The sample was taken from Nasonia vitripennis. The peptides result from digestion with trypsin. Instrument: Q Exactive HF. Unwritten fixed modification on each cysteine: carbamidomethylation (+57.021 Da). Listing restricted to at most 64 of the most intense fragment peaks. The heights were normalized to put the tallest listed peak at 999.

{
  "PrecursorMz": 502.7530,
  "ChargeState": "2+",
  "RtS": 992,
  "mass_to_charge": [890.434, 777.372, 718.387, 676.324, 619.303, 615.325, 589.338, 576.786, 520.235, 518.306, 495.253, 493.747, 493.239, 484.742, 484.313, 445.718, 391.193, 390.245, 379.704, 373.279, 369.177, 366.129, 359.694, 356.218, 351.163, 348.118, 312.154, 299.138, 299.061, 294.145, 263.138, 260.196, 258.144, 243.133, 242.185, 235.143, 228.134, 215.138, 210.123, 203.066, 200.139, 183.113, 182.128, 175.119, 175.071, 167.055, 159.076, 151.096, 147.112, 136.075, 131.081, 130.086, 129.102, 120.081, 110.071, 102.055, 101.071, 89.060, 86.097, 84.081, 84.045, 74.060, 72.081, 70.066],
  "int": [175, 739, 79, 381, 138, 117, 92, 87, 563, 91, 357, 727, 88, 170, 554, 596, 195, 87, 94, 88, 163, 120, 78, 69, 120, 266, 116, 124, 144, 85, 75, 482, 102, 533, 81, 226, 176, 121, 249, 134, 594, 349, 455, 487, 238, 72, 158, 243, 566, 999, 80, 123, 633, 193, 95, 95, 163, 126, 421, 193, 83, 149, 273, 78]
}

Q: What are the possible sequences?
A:
1) QVTGVETDR: 99%

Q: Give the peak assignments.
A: imm(V) (72.081), imm(T) (74.060), imm(E-H2O) (84.045), a1 (101.071), imm(E) (102.055), y1 (175.119), a2 (200.139), b2-H2O (210.123), b2 (228.134), internal VTG (258.144), b3-NH3 (312.154), b4-NH3 (369.177), y3 (391.193), p-H2O++ (493.747), y4 (520.235), y5 (619.303), y6 (676.324), y7 (777.372)

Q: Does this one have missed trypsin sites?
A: No.